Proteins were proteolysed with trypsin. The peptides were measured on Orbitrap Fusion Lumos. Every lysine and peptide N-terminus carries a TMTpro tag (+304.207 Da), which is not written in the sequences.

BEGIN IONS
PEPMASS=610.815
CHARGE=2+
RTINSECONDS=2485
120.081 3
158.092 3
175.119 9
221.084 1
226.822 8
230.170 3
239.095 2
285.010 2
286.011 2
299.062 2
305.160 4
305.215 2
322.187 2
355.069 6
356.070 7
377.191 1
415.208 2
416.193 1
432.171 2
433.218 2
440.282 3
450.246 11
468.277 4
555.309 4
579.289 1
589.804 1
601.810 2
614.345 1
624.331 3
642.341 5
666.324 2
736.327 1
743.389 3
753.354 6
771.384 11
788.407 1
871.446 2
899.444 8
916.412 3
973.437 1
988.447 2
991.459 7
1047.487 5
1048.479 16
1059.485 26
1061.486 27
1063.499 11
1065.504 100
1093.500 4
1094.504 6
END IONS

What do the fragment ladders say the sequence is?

A neutral mass of 1219.615 Da follows from the precursor at m/z 610.815 with charge 2+.

y series from the C-terminal end, starting value H2O + H+ (19.018):
y1 175.119: +156.101 = R
y2 322.187: +147.068 = F
y3 450.246: +128.059 = Q
y4 579.289: +129.043 = E
y5 666.324: +87.035 = S
y6 753.354: +87.030 = S
The last y ion falls 467.27 short of MH+, which corresponds to Y with the terminal +304.21

From the N-terminus, the b series, with one proton (1.007) as its origin:
b1 468.277: +467.270 = Y with the terminal +304.21
b2 555.309: +87.032 = S
b3 642.341: +87.032 = S
b4 771.384: +129.043 = E
b5 899.444: +128.060 = Q
Gap between the last b ion and the whole peptide (MH+, less water): 303.17 = a gap consistent with F + R

matched_peptide = YSSEQFR; calculated_mass = 1219.616 Da.

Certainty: 99%
Explained peaks:
F immonium	120.08
y1-NH3+	158.09
y1+	175.12
y2-NH3+	305.16
intact tag	305.22
y2+	322.19
int. SSEQ	432.17
y3-NH3+	433.22
a1+	440.28
y3+	450.25
b1+	468.28
b2+	555.31
y4+	579.29
prec-H2O++	601.81
a3+	614.35
b3-H2O+	624.33
b3+	642.34
y5+	666.32
y6-NH3+	736.33
a4+	743.39
y6+	753.35
b4+	771.38
a5+	871.45
b5+	899.44